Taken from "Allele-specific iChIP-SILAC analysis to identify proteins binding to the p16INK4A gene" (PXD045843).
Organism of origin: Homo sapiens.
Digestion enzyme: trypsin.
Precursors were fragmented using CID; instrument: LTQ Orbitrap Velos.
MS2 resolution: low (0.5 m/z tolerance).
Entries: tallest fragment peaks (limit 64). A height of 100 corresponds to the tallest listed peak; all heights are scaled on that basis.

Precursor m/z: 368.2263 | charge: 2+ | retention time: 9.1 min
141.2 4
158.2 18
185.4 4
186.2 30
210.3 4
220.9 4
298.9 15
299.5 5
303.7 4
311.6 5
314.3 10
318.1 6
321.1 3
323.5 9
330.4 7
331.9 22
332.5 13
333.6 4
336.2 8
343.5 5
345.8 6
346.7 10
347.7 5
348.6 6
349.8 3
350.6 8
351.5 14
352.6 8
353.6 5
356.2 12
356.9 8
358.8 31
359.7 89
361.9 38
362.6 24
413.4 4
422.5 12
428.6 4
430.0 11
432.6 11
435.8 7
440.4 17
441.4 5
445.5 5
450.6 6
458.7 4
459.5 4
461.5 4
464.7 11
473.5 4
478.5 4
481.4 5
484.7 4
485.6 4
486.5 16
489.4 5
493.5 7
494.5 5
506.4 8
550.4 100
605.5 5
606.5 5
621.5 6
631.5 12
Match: NAGAVIGK[+6.0201]
Match confidence: 0.95
Mods: a heavy SILAC label on K8
Share of listed intensity explained: 31%
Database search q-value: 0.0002
From protein: Heterogeneous nuclear ribonucleoprotein K (HNRNPK, P61978)
Neutral mass: 734.438 Da
Stretches of unproven order: G7-K8
Identified fragments:
141.2 4 none
158.2 18 a2
185.4 4 none
186.2 30 b2
210.3 4 y2
220.9 4 none
298.9 15 none
299.5 5 none
303.7 4 none
311.6 5 none
314.3 10 b4
318.1 6 none
321.1 3 none
323.5 9 y3
330.4 7 none
331.9 22 none
332.5 13 none
333.6 4 none
336.2 8 none
343.5 5 none
345.8 6 none
346.7 10 none
347.7 5 none
348.6 6 none
349.8 3 none
350.6 8 none
351.5 14 none
352.6 8 none
353.6 5 none
356.2 12 none
356.9 8 none
358.8 31 precursor-H2O++
359.7 89 none
361.9 38 none
362.6 24 none
413.4 4 b5
422.5 12 y4
428.6 4 none
430.0 11 none
432.6 11 none
435.8 7 none
440.4 17 none
441.4 5 none
445.5 5 none
450.6 6 none
458.7 4 none
459.5 4 none
461.5 4 none
464.7 11 none
473.5 4 none
478.5 4 none
481.4 5 none
484.7 4 none
485.6 4 none
486.5 16 none
489.4 5 none
493.5 7 y5
494.5 5 none
506.4 8 none
550.4 100 y6
605.5 5 none
606.5 5 none
621.5 6 y7
631.5 12 none